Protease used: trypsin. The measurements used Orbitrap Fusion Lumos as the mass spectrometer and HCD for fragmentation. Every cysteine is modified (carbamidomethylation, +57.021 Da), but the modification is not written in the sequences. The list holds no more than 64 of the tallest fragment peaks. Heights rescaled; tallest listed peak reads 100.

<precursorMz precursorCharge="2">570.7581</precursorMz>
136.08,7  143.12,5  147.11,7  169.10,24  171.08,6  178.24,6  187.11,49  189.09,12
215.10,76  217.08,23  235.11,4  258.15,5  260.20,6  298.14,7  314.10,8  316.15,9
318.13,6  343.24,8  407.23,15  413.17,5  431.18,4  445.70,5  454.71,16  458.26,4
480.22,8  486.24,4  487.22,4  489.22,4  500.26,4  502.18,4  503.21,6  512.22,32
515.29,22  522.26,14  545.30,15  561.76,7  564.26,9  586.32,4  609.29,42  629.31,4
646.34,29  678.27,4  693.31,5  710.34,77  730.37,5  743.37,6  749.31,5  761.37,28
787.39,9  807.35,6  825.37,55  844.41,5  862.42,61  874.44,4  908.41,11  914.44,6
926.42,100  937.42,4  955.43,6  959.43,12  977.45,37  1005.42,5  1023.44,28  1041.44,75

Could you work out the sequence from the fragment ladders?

The precursor has m/z 570.7581 and charge 2+, which gives a neutral mass of 1139.502 Da.

Stepping through the y ions from the C-terminus, beginning from water plus a proton (19.018):
y1 147.11: +128.09 = K
y2 260.20: +113.09 = L/I
y3 407.23: +147.03 = M(+15.99)
y4 522.26: +115.03 = D
y5 609.29: +87.03 = S
y6 710.34: +101.05 = T
y7 825.37: +115.03 = D
y8 926.42: +101.05 = T
y9 1041.44: +115.02 = D
What is left from the last y ion to MH+: 99.07 = V

We read the b series from the N-terminus, starting from a proton (1.007):
b2 215.10: +214.09 = a gap that fits D + V (order open)
b3 316.15: +101.05 = T
b4 431.18: +115.03 = D

VDTDTSDM[Oxidation]LK matches; calculated mass 1139.502 Da. Caveat: nothing in these steps tells L from I.

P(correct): 99%
Matched peaks: 147.11 (y1), 171.08 (TS-H2O internal), 187.11 (a2), 189.09 (TS internal), 215.10 (b2), 217.08 (DT internal), 260.20 (y2), 298.14 (b3-H2O), 316.15 (b3), 318.13 (TDT internal), 343.24 (y3-CH4SO), 407.23 (y3), 413.17 (b4-H2O), 431.18 (b4), 454.71 (y8-H2O++), 458.26 (y4-CH4SO), 512.22 (y9-H2O++), 522.26 (y4), 545.30 (y5-CH4SO), 561.76 (p-H2O++), 609.29 (y5), 646.34 (y6-CH4SO), 693.31 (y6-NH3), 710.34 (y6), 761.37 (y7-CH4SO), 807.35 (y7-H2O), 825.37 (y7), 862.42 (y8-CH4SO), 908.41 (y8-H2O), 926.42 (y8), 977.45 (y9-CH4SO), 1023.44 (y9-H2O), 1041.44 (y9)